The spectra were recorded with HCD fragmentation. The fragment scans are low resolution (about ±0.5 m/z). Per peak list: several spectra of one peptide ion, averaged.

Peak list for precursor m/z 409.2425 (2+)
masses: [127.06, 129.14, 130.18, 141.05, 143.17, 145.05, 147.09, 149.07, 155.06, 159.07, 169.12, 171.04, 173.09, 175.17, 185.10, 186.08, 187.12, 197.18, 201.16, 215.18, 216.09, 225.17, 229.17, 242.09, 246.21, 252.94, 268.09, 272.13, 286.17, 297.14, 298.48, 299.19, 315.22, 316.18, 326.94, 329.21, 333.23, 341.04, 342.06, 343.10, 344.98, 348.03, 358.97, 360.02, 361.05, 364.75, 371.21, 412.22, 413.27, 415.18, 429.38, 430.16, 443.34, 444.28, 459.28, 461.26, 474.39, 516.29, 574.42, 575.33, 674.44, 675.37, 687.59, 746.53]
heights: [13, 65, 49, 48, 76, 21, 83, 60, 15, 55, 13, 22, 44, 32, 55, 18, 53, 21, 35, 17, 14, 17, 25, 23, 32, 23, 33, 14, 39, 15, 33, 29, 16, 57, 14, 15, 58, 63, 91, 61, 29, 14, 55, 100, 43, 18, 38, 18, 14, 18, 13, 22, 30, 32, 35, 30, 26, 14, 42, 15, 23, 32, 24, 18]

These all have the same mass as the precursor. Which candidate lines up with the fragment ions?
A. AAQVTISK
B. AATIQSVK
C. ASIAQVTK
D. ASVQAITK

B. A count of matched b and y ions gives 4 for A, 8 for B, 5 for C and 4 for D.

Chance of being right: 99%
Fragment ions: y1 = 147.09, b2 = 143.17, y1-H2O = 129.14, y3 = 333.23, y5 = 574.42, y2 = 246.21, y6 = 675.37, y4 = 461.26, y2-NH3 = 229.17, y7 = 746.53, y3-H2O = 315.22, y5+i = 575.33